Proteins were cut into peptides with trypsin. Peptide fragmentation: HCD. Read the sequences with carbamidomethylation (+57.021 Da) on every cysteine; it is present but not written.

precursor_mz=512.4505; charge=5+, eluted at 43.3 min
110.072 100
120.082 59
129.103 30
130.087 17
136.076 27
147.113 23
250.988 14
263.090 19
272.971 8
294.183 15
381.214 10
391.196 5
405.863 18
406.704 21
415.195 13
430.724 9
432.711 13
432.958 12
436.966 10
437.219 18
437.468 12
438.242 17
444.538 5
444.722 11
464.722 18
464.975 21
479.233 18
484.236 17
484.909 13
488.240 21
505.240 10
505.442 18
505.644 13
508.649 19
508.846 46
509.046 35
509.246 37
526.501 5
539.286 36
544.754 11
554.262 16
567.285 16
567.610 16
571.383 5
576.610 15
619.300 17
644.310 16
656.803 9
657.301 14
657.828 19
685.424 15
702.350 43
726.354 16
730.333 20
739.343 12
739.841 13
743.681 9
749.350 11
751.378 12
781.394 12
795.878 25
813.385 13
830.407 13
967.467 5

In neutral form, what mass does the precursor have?
Result 2557.216 Da; calc: (m/z − 1.00728) × 5.

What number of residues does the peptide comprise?
Peptide length = 22 residues.

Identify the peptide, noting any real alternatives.
(ac)-NGRPPTSHSMHSFLHQYTGSFK
How sure: probable

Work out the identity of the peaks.
110.072 → Imm-H
120.082 → Imm-F
129.103 → y1-H2O
130.087 → y1-NH3
136.076 → Imm-Y
147.113 → y1
294.183 → y2
381.214 → y3
406.704 → y7-H2O^2+
438.242 → y4
444.538 → b12^3+
484.236 → y8^2+
508.846 → prec-H2O^5+
509.046 → prec-NH3^5+
509.246 → prec-NH3^5+ M+1
539.286 → y5
554.262 → b10^2+
657.301 → b12-H2O^2+
657.828 → y11^2+
702.350 → y6
726.354 → y12^2+
739.841 → b13^2+
813.385 → y7-NH3
830.407 → y7
967.467 → y8

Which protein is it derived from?
Cyclin-dependent kinase 17 (CDK17, Q00537), residues 45 to 66.

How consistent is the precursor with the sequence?
That is an error of +9.4 ppm, since the calculated m/z is 512.4457.

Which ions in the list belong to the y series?
y1, y2, y3, y4, y5, y6, y7, y8, y11 and y12.

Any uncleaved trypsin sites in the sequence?
No, none.